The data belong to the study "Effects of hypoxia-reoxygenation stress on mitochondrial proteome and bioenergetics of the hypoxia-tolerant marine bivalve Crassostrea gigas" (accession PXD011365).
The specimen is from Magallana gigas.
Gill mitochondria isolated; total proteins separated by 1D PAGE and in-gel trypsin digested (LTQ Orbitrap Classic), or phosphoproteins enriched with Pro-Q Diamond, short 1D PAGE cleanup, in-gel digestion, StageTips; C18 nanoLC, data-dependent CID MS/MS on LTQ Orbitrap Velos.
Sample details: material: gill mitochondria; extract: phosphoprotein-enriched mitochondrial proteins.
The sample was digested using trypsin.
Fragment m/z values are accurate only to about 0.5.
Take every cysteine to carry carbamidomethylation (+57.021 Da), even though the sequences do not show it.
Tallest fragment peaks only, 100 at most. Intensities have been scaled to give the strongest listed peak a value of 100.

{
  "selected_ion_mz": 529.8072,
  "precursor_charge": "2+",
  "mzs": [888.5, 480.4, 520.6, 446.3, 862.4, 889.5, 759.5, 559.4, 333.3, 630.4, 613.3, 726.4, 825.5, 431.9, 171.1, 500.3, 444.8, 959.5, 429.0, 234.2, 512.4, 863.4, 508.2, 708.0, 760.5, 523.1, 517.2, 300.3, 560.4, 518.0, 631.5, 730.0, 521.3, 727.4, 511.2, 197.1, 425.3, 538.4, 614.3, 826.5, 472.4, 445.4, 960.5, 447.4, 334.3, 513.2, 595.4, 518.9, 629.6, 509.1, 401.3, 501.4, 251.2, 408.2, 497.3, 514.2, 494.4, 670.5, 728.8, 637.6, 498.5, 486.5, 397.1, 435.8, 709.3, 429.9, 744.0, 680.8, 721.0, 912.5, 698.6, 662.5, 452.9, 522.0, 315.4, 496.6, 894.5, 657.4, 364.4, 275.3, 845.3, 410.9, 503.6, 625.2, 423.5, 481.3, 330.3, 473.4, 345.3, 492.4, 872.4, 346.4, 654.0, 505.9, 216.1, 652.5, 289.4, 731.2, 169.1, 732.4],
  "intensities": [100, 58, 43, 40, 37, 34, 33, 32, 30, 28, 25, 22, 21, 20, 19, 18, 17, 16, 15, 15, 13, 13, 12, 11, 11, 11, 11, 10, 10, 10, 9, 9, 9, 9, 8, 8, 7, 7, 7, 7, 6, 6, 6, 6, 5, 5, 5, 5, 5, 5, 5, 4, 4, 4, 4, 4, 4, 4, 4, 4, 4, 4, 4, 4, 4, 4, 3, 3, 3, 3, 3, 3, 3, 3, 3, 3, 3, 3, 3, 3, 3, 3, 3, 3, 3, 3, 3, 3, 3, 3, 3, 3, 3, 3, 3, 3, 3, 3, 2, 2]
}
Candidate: VAEEALIVSK, confident
Modified residues: none | Calculated monoisotopic mass: 1057.6019 Da | Precursor mass error: -2.0 ppm | Explained intensity: 63% | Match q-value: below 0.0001
Ions assigned: {"171.1": "b2", "216.1": "y2-H2O", "234.2": "y2", "300.3": "b3", "333.3": "y3", "401.3": "a4", "444.8": "y8²⁺", "446.3": "y4", "447.4": "y4 M+1", "480.4": "y9²⁺", "500.3": "b5", "501.4": "b5 M+1", "520.6": "parent-H2O²⁺", "559.4": "y5", "560.4": "y5 M+1", "595.4": "b6-H2O", "613.3": "b6", "614.3": "b6 M+1", "630.4": "y6", "631.5": "y6 M+1", "726.4": "b7", "727.4": "b7 M+1", "759.5": "y7", "760.5": "y7 M+1", "825.5": "b8", "826.5": "b8 M+1", "888.5": "y8", "889.5": "y8 M+1", "894.5": "b9-H2O", "912.5": "b9", "959.5": "y9", "960.5": "y9 M+1"}